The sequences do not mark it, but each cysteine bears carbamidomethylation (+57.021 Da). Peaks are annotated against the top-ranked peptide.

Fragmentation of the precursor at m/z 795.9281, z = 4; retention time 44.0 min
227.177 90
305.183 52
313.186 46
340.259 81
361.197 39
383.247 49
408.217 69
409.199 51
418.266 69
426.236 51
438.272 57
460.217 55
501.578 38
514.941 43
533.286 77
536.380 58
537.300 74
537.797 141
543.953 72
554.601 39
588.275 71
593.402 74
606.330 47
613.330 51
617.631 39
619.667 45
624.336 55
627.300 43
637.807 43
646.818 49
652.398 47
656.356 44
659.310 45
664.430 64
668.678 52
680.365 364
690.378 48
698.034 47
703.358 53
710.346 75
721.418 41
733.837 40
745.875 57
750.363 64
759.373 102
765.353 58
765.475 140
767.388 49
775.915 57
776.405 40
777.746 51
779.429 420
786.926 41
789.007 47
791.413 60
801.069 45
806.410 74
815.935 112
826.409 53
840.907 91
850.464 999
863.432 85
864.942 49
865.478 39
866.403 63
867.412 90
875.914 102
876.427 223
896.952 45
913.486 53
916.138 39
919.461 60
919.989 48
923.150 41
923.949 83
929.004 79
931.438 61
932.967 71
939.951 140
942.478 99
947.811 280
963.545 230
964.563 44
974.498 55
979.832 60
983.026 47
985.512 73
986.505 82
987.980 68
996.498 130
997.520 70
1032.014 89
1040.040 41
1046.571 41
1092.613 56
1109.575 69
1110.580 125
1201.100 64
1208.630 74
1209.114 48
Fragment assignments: y3 +ASK 305.183; y4 +I 418.266; y5 +D 533.286; y6 +F 680.365; y7 +V 779.429; y8 +A 850.464; y9 +I 963.545; y14++ 775.915; y16++ +KF 913.486; y21++ 1208.630; y23+++ +AT 863.432; y26+++ +PVG 947.811; y27+++ +L 985.512; b2 +II 227.177; b3 +L 340.259; b5 +PV 536.380; b6 +G 593.402; b7 +A 664.430; b8 +T 765.475; b15++ 815.935; b20++ 1109.575; y10-H2O++ 537.300; y10-NH3++ 537.797; y14-NH3++ 767.388; b17-NH3++ 919.989; prec-H2O++++ 791.413; int. AQI 313.186; int. PVGAT 426.236; int. PQYA 460.217; int. PQYAQ 588.275
Sequence: IILPVGATPTDYNKFPQYAQIAVFDIASK (99%)
Mods: none; Molecular formula: C150H230N34O42; Error: -2.3 ppm; Bonds covered: 15 of 28; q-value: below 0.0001; Residues whose order the peaks leave open: P4-V5, P9-N13, K14-F15, P16-Q20, A27-K29

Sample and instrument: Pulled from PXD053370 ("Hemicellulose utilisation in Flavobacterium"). organism=Flavobacterium sp. F52. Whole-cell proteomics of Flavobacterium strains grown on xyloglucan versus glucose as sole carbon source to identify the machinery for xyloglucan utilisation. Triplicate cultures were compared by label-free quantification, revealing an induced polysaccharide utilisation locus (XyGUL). The protein sample was treated with trypsin for digestion. MS instrument: Orbitrap Fusion.